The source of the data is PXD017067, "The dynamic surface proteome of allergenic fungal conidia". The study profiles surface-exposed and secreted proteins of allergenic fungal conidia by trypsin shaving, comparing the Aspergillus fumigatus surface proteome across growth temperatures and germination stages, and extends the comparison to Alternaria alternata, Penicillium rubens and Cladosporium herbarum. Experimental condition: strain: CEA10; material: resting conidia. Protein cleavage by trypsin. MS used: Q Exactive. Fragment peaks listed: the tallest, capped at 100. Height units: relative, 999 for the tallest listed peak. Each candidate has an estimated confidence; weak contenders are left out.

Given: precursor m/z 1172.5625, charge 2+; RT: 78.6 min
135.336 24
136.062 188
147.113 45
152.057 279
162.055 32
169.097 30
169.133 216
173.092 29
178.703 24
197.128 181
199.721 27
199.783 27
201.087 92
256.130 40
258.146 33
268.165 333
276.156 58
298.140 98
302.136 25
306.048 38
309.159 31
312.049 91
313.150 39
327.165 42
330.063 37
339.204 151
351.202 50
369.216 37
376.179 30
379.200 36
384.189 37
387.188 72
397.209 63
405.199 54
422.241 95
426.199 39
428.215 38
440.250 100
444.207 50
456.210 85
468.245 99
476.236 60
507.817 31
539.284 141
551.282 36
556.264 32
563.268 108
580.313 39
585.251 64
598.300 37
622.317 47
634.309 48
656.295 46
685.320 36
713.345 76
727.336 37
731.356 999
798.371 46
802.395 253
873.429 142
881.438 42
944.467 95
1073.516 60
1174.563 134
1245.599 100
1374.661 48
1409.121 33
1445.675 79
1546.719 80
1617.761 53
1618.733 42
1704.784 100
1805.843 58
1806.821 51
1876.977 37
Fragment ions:
  147.11 y(1)
  169.10 int(AP)
  169.13 int(PV-CO)
  173.09 a(2)
  197.13 int(PV)
  201.09 b(2)
  256.13 int(PAS)
  258.15 y(2)-H2O
  268.17 int(PVA)
  276.16 y(2)
  298.14 b(3)
  302.14 int(TAE)
  327.17 int(APAS)
  339.20 int(PVAA)
  369.22 a(4)
  379.20 b(4)-H2O
  387.19 y(3)-H2O
  397.21 b(4)
  405.20 y(3)
  440.25 a(5)
  456.21 int(PASAE)
  468.25 b(5)
  476.24 y(4)
  539.28 b(6)
  563.27 y(5)
  585.25 int(PASAEE)
  622.32 b(7)-H2O
  634.31 y(6)
  713.35 y(7)-H2O
  731.36 y(7)
  802.40 y(8)
  873.43 y(9)
  881.44 b(10)-H2O
  944.47 y(10)
  1073.52 y(11)
  1174.56 y(12)
  1245.60 y(13)
  1445.68 y(15)
  1546.72 y(16)
  1617.76 y(17)
  1704.78 y(18)
  1805.84 y(19)
Interpretation: AEPVAATSATAEATEAAAPASAEEK (confident, 99%)
Formula: C97H158N26O41
Theoretical neutral mass: 2343.1078 Da
Precursor error: +1.1 ppm
Measured neutral mass: 2343.110 Da
Peptide ends: one end was not made by the enzyme